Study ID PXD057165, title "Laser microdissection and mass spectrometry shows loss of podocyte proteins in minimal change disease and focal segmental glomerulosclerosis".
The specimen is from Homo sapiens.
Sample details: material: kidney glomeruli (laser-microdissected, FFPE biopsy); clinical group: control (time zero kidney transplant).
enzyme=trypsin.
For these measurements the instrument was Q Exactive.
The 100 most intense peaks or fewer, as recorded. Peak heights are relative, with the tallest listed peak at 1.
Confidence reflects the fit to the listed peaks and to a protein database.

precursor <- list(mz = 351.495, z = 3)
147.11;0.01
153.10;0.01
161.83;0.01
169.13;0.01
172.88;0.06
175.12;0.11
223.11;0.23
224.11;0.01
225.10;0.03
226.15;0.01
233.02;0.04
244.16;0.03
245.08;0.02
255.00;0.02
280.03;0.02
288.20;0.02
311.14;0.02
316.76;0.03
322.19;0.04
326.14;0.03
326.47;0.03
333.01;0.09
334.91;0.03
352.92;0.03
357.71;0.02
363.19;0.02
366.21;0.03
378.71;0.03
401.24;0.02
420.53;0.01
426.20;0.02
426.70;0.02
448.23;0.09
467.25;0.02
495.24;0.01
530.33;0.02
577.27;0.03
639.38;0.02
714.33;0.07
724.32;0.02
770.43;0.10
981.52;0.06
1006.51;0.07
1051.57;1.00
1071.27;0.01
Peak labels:
y1: 175.12
y2: 288.20
y6++: 426.20
y6++ M+1: 426.70
y3: 448.23
y4: 577.27
y5: 714.33
Candidate sequences:
1. NSHHEC[+57.0215]IR, 0.90
Mods: carbamidomethylation on C6
Monoisotopic mass: 1051.4618 Da
Matched intensity: 14%
Cleavages seen: 6 of 7
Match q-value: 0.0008
Source protein: Ankycorbin (RAI14, Q9P0K7)
Protein positions: 96-103
Species: Homo sapiens